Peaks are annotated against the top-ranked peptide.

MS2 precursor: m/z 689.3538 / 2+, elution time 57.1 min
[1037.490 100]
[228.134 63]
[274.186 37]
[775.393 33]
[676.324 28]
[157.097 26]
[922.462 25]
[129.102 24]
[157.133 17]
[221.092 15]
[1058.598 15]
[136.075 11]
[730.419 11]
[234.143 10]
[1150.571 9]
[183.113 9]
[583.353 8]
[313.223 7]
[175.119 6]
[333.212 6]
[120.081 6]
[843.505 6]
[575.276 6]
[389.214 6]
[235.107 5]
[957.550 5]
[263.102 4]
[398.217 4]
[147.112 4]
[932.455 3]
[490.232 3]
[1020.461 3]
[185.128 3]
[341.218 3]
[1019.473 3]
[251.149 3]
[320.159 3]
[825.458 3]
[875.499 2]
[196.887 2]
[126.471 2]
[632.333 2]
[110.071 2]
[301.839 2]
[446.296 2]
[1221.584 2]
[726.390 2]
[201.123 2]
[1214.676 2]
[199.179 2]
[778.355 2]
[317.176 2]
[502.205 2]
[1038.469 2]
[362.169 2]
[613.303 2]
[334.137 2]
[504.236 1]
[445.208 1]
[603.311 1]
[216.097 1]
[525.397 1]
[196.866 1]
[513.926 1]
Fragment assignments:
y9: 1037.490
b3: 228.134
y2: 274.186
y7: 775.393
y6: 676.324
b2: 157.097
y8: 922.462
a2: 129.102
AI-28 internal: 157.133
y10: 1150.571
VT-18 internal: 183.113
a4: 313.223
y1: 175.119
immonium F: 120.081
y5: 575.276
y3: 389.214
N[Deamidated]F-28 internal: 235.107
N[Deamidated]F internal: 263.102
y9-17: 1020.461
AI internal: 185.128
b4: 341.218
y9-18: 1019.473
VT internal: 201.123
N[Deamidated]FV internal: 362.169
y4: 504.236
b6: 603.311
Peptide call: GVAIN[Deamidated]FVTADDVR
Reliability: very high, 99%
Could also be: none
Modifications: deamidation on N5
Formula: C60H96N16O21
Calculated mass: 1376.6936 Da
Protein: ATP-dependent RNA helicase eIF4A (SMACR_00367, A0A8S8ZRD4)
Protein positions: 361-373
Observed mass: 1376.693 Da
Order taken from the database: G1-V2

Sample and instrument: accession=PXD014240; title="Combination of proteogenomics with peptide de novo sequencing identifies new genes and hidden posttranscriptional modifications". Species: Sordaria macrospora. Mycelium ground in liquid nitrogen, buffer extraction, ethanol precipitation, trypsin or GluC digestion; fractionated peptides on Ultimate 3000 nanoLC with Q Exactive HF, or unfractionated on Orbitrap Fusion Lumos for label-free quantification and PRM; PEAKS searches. Experimental condition: strain: R19027 (wild type); genotype: wild type; genome: PRJNA391581; material: mycelium; time: 7 days; medium: BMM liquid medium; method: trypsin digestion, pH 8. Proteins were proteolysed with trypsin.